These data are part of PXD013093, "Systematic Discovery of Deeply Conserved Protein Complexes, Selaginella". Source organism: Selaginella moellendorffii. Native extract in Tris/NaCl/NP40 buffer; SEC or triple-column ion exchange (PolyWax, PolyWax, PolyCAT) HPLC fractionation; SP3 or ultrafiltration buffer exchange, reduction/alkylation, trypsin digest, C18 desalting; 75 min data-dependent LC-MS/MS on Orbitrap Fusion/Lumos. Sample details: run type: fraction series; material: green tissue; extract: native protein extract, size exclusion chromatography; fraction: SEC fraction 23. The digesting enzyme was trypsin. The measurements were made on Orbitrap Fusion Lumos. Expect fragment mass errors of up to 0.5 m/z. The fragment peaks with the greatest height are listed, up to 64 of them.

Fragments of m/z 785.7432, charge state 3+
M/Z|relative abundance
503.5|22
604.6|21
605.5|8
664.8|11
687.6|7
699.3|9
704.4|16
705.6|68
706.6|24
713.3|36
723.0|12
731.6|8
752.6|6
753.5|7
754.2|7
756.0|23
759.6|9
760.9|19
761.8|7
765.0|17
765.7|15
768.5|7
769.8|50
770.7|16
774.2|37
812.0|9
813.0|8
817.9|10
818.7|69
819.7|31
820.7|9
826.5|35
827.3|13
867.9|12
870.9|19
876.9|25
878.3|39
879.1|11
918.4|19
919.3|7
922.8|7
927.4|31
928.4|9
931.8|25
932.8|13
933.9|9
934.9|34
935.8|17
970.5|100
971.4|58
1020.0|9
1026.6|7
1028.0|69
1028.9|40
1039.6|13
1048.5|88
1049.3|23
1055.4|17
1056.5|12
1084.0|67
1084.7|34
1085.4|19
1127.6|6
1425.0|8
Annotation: 503.5 y5+ or b5+ | 604.6 y6+ | 605.5 y6+ isotope | 687.6 y7-H2O+ | 699.3 y20+++ | 705.6 y7+ | 706.6 y7+ isotope | 713.3 b13++ | 731.6 b7+ | 769.8 b14++ | 818.7 y8+ | 819.7 y8+ isotope | 870.9 y16++ | 876.9 b16++ | 927.4 y17++ or b17++ | 931.8 y9+ | 932.8 y9+ isotope | 1020.0 y19++ | 1048.5 y20++ | 1425.0 b13+
Putative peptide: FLGGQLDTDKEGYILTTPGTTK - probable
Formula: C105H167N25O36
Monoisotopic mass: 2354.2006 Da
Precursor error: +3.1 ppm
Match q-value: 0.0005
Residues whose order the peaks leave open: F1-L2, G4-L6, T8-Y13, T17-K22